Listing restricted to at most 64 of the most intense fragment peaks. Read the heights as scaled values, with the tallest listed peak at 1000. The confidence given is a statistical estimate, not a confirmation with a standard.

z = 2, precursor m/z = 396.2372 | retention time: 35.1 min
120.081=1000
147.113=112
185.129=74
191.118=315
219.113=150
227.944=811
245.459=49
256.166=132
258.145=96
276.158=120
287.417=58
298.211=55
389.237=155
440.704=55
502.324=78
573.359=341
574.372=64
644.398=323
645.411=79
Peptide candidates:
#1 FAALLEK - 99%
Formula: C38H62N8O10
Theoretical neutral mass: 790.4589 Da
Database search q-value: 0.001
Annotation: 120.081 is Imm-F, 573.359 is y5+, 644.398 is y6+, 191.118 is a2+, 389.237 is y3+, 219.113 is b2+, 256.166 is int. AAL, 276.158 is y2+, 147.113 is y1+, 258.145 is y2-H2O+, 502.324 is y4+, 185.129 is int. AL, 298.211 is int. ALL

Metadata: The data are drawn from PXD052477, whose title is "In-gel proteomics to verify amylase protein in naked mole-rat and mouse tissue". Species listed for the study: Mus musculus and Heterocephalus glaber. Conditions of this sample: extract: in-gel tryptic digest. Digestion was done with trypsin. The measurements used Orbitrap Exploris 480 as the mass spectrometer and HCD for fragmentation.